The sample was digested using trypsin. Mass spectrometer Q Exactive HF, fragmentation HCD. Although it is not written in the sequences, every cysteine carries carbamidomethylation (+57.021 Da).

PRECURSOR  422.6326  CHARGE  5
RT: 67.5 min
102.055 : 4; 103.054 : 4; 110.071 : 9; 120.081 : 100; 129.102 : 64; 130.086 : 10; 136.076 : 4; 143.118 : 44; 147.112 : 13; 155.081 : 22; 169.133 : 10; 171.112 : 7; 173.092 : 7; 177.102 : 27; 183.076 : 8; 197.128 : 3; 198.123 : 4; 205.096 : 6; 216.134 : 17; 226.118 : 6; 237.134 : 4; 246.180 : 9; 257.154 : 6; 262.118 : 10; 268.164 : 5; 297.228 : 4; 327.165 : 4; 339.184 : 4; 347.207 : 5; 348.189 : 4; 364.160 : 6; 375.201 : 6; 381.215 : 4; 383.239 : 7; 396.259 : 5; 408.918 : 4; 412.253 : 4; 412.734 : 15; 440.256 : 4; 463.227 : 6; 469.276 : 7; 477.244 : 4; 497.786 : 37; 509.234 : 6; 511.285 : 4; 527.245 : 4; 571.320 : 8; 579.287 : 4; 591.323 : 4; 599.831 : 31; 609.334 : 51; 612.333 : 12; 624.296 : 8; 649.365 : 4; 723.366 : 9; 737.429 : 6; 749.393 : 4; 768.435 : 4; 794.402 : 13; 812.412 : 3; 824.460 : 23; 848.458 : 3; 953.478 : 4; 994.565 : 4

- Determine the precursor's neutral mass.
  Evaluating 5 × (m/z − 1.00728) gives 2108.127 Da.

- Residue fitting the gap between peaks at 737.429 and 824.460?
  For a gap of 87.031, the match is serine (S), with residue mass 87.032.

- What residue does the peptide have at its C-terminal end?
  That is lysine (K).

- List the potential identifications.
  EATDKPVAVGFGISKPEHVK (confidence 99%)

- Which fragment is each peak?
  102.055: a1 | 110.071: immonium H | 120.081: immonium F | 129.102: y1-H2O | 130.086: y1-NH3 | 143.118: int VA-CO | 147.112: y1 | 169.133: int PV-CO | 171.112: int VA | 173.092: a2 | 177.102: int GF-CO | 183.076: b2-H2O | 197.128: int PV | 198.123: int SK-H2O | 205.096: int GF | 216.134: int SK | 237.134: int HV | 246.180: y2 | 262.118: int GFG | 268.164: int PVA | 364.160: int PEH | 375.201: int AVGF | 381.215: y10(3+) | 383.239: y3 | 396.259: int KPVA | 412.734: y7(2+) | 463.227: int PEHV | 469.276: y8(2+) | 497.786: y9(2+) | 527.245: b5-H2O | 571.320: y10(2+) | 591.323: y5-H2O | 599.831: y11(2+) | 609.334: y5 | 624.296: b6-H2O | 649.365: y12(2+) | 723.366: b7-H2O | 737.429: y6 | 794.402: b8-H2O | 812.412: b8 | 824.460: y7 | 994.565: y9

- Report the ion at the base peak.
  The peak at m/z 120.081 is the ion immonium F, which here means the immonium ion of phenylalanine.

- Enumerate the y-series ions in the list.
  y1, y2, y3, y5, y6, y7, y8, y9, y10, y11 and y12.